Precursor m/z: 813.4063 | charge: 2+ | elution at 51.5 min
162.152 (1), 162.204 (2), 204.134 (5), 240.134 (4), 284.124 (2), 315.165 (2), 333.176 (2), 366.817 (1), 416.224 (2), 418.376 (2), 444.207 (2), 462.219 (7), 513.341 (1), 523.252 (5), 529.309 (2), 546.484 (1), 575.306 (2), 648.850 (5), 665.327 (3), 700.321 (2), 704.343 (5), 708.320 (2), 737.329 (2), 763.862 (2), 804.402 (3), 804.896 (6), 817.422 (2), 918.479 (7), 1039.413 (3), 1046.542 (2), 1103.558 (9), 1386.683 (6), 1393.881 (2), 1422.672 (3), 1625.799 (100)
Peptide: [Gln->pyro-Glu]-QKGPEGQTLEIEEGK (prob. 0.99)
PTMs: cyclisation to pyroglutamate on the N-terminus
Chemical formula: C69H112N18O27
Calculated monoisotopic mass: 1624.7944 Da
Share of listed intensity explained: 86%
Residues the ladder does not order: Q1-K2, P4-E5, G14-K15
Annotated peaks:
ion	m/z
y2	204.13
b2	240.13
int(GPE)	284.12
y3-18	315.17
y3	333.18
y4-18	444.21
y4	462.22
b5	523.25
y5	575.31
y12(2+)	665.33
y6	704.34
b7	708.32
precursor-18(2+)	804.40
precursor-17(2+)	804.90
y7	817.42
y8	918.48
y9	1046.54
y10	1103.56
y13	1386.68
b13	1422.67
precursor	1625.80

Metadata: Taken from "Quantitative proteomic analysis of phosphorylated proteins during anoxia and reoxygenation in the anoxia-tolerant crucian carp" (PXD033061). The sample was obtained from Carassius carassius. Conditions of this sample: material: brain; extract: phosphopeptides (TiO2 enrichment). Cleavage enzyme: trypsin. MS used: Q Exactive.